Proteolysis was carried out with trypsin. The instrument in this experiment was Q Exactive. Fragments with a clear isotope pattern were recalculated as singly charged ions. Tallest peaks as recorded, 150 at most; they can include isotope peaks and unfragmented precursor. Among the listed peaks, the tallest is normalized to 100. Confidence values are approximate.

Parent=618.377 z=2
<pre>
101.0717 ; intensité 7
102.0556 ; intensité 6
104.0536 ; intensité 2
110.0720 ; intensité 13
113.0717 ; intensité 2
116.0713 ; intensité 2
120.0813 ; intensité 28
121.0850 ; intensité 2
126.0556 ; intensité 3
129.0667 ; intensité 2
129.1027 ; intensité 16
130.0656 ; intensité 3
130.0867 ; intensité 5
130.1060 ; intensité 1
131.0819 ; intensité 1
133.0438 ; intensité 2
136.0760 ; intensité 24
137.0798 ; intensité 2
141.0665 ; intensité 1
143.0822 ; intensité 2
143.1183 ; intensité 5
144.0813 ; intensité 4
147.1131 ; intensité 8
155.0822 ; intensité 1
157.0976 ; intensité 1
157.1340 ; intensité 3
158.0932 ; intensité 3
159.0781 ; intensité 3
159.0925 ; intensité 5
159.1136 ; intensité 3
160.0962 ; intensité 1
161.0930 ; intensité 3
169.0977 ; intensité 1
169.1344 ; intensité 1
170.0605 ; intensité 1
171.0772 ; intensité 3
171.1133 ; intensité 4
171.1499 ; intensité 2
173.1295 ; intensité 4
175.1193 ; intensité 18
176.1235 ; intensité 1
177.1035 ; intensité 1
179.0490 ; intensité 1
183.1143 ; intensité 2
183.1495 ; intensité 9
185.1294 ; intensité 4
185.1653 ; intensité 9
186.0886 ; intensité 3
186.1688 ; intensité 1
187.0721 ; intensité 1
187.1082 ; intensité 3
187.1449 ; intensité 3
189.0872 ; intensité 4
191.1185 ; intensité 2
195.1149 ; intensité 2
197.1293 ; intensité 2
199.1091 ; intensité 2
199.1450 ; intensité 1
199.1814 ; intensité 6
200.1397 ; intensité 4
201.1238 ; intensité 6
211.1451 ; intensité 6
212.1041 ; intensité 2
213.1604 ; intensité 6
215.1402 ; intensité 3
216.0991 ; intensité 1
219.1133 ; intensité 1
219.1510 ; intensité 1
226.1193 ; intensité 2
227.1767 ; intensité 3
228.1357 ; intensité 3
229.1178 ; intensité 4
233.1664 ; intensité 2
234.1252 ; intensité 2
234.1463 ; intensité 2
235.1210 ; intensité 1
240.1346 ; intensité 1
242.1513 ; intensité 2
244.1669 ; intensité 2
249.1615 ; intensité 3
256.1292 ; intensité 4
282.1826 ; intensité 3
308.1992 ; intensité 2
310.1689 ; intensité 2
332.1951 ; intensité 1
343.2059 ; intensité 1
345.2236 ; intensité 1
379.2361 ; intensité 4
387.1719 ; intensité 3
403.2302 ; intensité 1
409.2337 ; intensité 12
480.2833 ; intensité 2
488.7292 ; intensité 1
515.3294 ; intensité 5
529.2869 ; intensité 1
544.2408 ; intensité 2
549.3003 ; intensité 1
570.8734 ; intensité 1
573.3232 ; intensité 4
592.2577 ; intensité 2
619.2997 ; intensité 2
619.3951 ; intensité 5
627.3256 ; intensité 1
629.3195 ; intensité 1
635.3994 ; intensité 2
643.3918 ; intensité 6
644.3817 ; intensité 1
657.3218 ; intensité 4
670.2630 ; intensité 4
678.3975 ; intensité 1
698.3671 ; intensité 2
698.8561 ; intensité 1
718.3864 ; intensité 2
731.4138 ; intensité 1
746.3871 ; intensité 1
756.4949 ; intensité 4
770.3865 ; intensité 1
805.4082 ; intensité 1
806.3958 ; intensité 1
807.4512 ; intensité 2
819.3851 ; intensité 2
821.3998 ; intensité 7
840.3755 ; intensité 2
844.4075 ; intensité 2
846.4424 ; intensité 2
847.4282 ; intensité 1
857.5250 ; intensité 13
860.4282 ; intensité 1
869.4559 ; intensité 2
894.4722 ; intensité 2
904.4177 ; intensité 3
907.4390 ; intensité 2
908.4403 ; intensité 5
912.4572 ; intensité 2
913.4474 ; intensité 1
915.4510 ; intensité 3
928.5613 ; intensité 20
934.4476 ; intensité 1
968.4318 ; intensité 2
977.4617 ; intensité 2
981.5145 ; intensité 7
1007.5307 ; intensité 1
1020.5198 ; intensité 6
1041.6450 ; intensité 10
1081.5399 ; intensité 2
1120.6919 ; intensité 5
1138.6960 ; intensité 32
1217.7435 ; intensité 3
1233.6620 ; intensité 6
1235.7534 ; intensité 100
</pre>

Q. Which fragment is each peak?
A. 101.0717 = imm Q; 158.0932 = y_1-NH3; 175.1193 = y_1; 176.1235 = y_1 iso1; 177.1035 = b_2-H2O; 195.1149 = b_2; 242.1513 = internal GLA; 282.1826 = internal PLA; 308.1992 = b_3; 345.2236 = y_3; 379.2361 = b_4; 480.2833 = b_5; 515.3294 = y_5; 643.3918 = y_6; 857.5250 = y_8; 928.5613 = y_9; 1041.6450 = y_10; 1120.6919 = y_11-H2O; 1138.6960 = y_11; 1235.7534 = prec

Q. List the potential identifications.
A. PPLATLQGLAVR
Confidence: 99%

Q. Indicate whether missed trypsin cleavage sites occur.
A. None present.

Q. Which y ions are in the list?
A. y1, y3, y5, y6, y8, y9, y10 and y11.

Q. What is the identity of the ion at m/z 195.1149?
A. The ion b_2 gives the peak at m/z 195.1149; it corresponds to the first 2 residues (PP), charge 1+.

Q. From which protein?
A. Nucleoporin, putative (Tb11.03.0140, Q387F2), residues 718 to 729.